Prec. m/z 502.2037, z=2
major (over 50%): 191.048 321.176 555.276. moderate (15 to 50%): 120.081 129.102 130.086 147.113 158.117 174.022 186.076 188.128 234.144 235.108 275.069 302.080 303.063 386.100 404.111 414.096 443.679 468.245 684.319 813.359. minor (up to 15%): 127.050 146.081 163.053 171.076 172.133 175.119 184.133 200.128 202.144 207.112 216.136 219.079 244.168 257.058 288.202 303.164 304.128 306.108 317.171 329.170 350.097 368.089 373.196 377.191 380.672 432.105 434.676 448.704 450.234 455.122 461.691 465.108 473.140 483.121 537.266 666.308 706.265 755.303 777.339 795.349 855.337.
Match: [+43.0058]-M[+15.9949]EESFSSK
Reliability: very high
Runners-up: nothing close
Modifications: carbamylation on the N-terminus and oxidation on M1
Calculated mass: 1002.3964 Da
Intensity explained: 53%
Source protein: Lamina-associated polypeptide 2, isoforms beta/gamma (TMPO, P42167)
Location: 382-389
Species: Homo sapiens
Observed mass: 1002.393 Da
Peak annotations: 147.113: y1, 234.144: y2, 321.176: y3, 468.245: y4, 555.276: y5, 684.319: y6, 813.359: y7, 191.048: b1, 129.102: y1-H2O, 130.086: y1-NH3, 216.136: y2-H2O, 303.164: y3-H2O, 450.234: y4-H2O, 537.266: y5-H2O, 666.308: y6-H2O, 795.349: y7-H2O, 302.080: b2-H2O, 706.265: b6-CH4SO, 163.053: a1, 207.112: internal-SF-CO, 235.108: internal-SF, 120.081: immonium F

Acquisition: Organism(s): Homo sapiens. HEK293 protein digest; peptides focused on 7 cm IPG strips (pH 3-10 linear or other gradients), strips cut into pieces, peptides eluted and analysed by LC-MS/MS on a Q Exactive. The sample was digested using trypsin. Precursor fragmentation: HCD.